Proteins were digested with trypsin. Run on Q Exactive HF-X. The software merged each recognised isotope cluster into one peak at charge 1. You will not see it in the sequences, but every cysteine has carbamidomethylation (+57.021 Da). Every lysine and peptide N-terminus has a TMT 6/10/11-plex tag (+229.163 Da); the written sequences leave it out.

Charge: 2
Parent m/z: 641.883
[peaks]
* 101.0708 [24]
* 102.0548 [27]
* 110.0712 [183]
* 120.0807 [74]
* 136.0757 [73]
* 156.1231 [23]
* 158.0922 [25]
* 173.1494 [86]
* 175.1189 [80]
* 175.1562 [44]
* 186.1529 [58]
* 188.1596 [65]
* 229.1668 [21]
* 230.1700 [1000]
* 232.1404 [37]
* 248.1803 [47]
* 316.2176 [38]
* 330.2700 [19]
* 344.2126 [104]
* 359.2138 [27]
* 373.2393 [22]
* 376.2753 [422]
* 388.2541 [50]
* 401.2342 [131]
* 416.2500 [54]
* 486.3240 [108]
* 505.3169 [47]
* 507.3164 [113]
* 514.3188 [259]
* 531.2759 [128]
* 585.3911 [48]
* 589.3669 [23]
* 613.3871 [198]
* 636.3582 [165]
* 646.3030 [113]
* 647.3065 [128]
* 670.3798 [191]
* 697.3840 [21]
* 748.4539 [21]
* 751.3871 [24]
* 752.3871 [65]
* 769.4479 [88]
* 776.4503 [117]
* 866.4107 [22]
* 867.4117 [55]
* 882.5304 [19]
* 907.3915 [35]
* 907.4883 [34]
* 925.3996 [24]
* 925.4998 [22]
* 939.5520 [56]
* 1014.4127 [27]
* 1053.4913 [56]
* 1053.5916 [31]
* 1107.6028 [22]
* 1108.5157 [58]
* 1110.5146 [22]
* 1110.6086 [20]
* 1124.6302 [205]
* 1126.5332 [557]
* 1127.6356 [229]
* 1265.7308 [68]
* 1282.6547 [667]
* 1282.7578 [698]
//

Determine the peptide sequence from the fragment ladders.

Given a precursor m/z of 641.883 and a charge of 2+, the neutral mass equals 1281.751 Da.

Start at 19.018 (water plus a proton) and follow the y series from the C-terminus:
y1 376.2753: +357.2575 = K(+229.16)
y2 507.3164: +131.0411 = M
y3 670.3798: +163.0634 = Y
y4 769.4479: +99.0681 = V
y5 882.5304: +113.0825 = L/I
y6 939.5520: +57.0216 = G
End of the y ladder to MH+: 343.21 = N with the terminal +229.16

b series, read from the N-terminus, starting from a proton (1.007):
b1 344.2126: +343.2053 = N with the terminal +229.16
b2 401.2342: +57.0216 = G
b3 514.3188: +113.0846 = L/I
b4 613.3871: +99.0683 = V
b5 776.4503: +163.0632 = Y
b6 907.4883: +131.0380 = M
Last b ion to whole peptide (MH+, less water): 357.26 = K(+229.16)

The peptide that matches is NGLVYMK, with a calculated mass of 1281.752 Da. The steps do not tell L from I, so the letters chosen there are not shown by the ladders.

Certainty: 99%
Labelled peaks: 376.2753: y1 | 507.3164: y2 | 670.3798: y3 | 769.4479: y4 | 882.5304: y5 | 939.5520: y6 | 344.2126: b1 | 401.2342: b2 | 514.3188: b3 | 613.3871: b4 | 776.4503: b5 | 907.4883: b6 | 316.2176: a1 | 373.2393: a2 | 486.3240: a3 | 585.3911: a4 | 748.4539: a5 | 1282.7578: precursor | 136.0757: immonium Y | 230.1700: whole tag